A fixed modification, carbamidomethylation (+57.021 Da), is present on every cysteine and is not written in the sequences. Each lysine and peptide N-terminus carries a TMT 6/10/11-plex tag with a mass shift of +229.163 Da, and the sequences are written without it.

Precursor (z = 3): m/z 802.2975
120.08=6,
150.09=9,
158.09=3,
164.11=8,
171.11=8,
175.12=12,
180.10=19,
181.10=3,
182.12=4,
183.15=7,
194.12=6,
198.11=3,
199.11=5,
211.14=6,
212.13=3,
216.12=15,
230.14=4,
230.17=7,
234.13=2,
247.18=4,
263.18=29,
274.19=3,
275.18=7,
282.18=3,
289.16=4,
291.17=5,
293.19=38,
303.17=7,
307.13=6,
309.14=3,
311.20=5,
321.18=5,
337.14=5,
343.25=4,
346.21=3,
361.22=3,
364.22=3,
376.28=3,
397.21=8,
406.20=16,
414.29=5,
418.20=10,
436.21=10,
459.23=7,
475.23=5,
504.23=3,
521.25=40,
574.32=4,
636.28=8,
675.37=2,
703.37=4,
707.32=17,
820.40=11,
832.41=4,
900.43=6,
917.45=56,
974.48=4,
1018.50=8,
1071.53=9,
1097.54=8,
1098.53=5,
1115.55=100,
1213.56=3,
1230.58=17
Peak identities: -
Call: unassigned

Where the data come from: The sample was sourced from Mus musculus. The sample: strain: C57BL/6J; material: pancreatic islets.